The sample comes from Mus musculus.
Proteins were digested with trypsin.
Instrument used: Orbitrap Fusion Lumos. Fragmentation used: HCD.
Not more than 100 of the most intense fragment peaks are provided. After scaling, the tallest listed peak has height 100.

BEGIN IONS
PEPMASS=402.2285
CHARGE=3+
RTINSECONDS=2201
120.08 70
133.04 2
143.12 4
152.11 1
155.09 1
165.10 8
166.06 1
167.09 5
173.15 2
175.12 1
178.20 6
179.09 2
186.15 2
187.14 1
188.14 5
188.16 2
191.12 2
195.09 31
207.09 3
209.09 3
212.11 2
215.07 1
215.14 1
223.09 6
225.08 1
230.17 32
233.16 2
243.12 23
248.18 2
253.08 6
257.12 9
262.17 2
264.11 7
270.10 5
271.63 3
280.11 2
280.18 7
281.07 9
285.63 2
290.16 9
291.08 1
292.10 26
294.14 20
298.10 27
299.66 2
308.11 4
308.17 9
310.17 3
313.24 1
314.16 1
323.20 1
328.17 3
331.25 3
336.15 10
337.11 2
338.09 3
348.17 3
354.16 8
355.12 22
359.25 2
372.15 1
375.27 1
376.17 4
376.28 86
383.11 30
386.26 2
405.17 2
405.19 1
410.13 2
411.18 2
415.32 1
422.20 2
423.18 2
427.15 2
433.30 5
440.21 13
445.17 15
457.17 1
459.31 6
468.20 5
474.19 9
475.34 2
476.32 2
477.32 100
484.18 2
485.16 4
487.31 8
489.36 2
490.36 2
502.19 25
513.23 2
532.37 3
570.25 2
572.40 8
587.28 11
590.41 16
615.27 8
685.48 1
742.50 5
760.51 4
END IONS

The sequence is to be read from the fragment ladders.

The neutral mass of the precursor (m/z 402.2285, 3+) is 1203.664 Da.

The y ladder begins at 19.018 (water plus a proton) and is read from the C-terminus:
y1 376.28: +357.26 = K(+229.16)
y2 477.32: +101.04 = T
y3 590.41: +113.09 = L/I
y5 760.51: +170.10 = perhaps A + V, or G + L/I (order unknown)
Difference between MH+ and the last y ion: 444.16 = an unresolved gap

b ions, from the N-terminus, starting at a proton (1.007):
b2 308.11: +307.10 = perhaps C(+57.02) + F (order unknown)
b3 445.17: +137.06 = H
b4 502.19: +57.02 = G
b5 615.27: +113.08 = L/I
Difference between MH+ less water and the last b ion: 571.39 = an unresolved gap

Sequence with mass gaps: <307.10>HGLLTK[TMT6plex]. Each L may be isoleucine.

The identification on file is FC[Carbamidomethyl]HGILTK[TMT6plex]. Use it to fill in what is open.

FC[Carbamidomethyl] weighs 307.099, for the gap of 307.10.
Peptide mass: 1203.664 Da (calculated).

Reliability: very strong
Explained peaks:
| m/z | ion |
|---|---|
| 477.32 | y2 |
| 376.28 | y1 |
| 120.08 | imm. F |
| 230.17 | intact tag |
| 195.09 | int. HG |
| 298.10 | int. C[Carbamidomethyl]H |
| 502.19 | b4 |
| 355.12 | int. C[Carbamidomethyl]HG |
| 590.41 | y3 |
| 445.17 | b3 |
| 587.28 | a5 |
| 308.17 | int. HGI |
| 474.19 | a4 |
| 572.40 | y3-H2O |
| 615.27 | b5 |
| 459.31 | y2-H2O |
| 223.09 | b3²⁺ |
| 167.09 | int. HG-CO |
| 468.20 | int. C[Carbamidomethyl]HGI |
| 742.50 | y5-H2O |
| 270.10 | int. C[Carbamidomethyl]H-CO |
| 760.51 | y5 |
| 308.11 | b2 |
| 133.04 | imm. C(cam) |
| 359.25 | y1-NH3 |
| 484.18 | b4-H2O |
| 427.15 | b3-H2O |
| 280.11 | a2 |
| 187.14 | int. LT-CO |
| 685.48 | y4-H2O |
| 215.14 | int. LT |